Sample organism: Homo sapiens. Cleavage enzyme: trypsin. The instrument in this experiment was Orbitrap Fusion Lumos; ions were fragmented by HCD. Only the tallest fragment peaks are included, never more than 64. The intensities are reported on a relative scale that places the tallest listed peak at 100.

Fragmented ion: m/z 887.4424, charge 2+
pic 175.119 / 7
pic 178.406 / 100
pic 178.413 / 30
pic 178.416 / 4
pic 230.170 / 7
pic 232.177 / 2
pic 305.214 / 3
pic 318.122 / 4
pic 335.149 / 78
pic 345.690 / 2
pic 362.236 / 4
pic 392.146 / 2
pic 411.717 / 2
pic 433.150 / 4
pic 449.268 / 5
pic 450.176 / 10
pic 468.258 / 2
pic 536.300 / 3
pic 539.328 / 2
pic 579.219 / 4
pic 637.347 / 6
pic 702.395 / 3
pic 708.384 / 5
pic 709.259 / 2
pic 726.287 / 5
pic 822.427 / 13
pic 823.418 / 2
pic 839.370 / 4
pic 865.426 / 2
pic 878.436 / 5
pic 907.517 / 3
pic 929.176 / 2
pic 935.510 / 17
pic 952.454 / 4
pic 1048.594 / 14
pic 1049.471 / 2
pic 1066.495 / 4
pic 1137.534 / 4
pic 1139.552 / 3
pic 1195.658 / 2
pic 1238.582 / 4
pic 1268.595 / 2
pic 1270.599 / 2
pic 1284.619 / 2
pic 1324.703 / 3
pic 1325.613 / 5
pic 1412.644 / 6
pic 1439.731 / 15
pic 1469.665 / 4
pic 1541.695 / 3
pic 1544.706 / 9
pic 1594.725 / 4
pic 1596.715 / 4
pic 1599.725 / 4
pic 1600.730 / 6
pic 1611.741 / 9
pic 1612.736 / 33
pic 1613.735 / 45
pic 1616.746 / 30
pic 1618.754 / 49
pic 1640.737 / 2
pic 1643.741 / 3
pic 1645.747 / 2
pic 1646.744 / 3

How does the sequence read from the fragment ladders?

The precursor ion at m/z 887.4424 carries charge 2+, so its neutral mass is 1772.870 Da.

y fragments, read from the C-terminus, starting with one water and one proton (19.018):
y1 175.119: +156.101 = R
y2 335.149: +160.030 = C(+57.02)
y3 450.176: +115.027 = D
y4 579.219: +129.043 = E
y5 726.287: +147.068 = F
y6 839.370: +113.083 = L/I
y7 952.454: +113.084 = L/I
y8 1066.495: +114.041 = N
y9 1137.534: +71.039 = A
y10 1238.582: +101.048 = T
y11 1325.613: +87.031 = S
y12 1412.644: +87.031 = S
Remainder from the last y ion to MH+: 361.23 = G with the terminal +304.21

b ions read from the N-terminal end; the starting point is a proton (1.007):
b1 362.236: +361.229 = G with the terminal +304.21
b2 449.268: +87.032 = S
b3 536.300: +87.032 = S
b4 637.347: +101.047 = T
b5 708.384: +71.037 = A
b6 822.427: +114.043 = N
b7 935.510: +113.083 = L/I
b8 1048.594: +113.084 = L/I
b9 1195.658: +147.064 = F
b10 1324.703: +129.045 = E
b11 1439.731: +115.028 = D
Remaining mass between the last b ion and MH+ - H2O: 316.14 = maybe C(+57.02) + R; order not shown

Assigned peptide (+304.21)-GSSTANLIFEDC(+57.02)R, theoretical mass 1772.869 Da. Telling L from I takes more than these masses.

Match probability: 99%
Peaks accounted for: 175.119 (y1) | 335.149 (y2) | 450.176 (y3) | 579.219 (y4) | 726.287 (y5) | 839.370 (y6) | 952.454 (y7) | 1066.495 (y8) | 1137.534 (y9) | 1238.582 (y10) | 1325.613 (y11) | 1412.644 (y12) | 362.236 (b1) | 449.268 (b2) | 536.300 (b3) | 637.347 (b4) | 708.384 (b5) | 822.427 (b6) | 935.510 (b7) | 1048.594 (b8) | 1195.658 (b9) | 1324.703 (b10) | 1439.731 (b11) | 318.122 (y2-NH3) | 433.150 (y3-NH3) | 709.259 (y5-NH3) | 1049.471 (y8-NH3) | 907.517 (a7) | 878.436 (precursor-H2O(2+)) | 392.146 (internal-FED) | 305.214 (cleaved tag)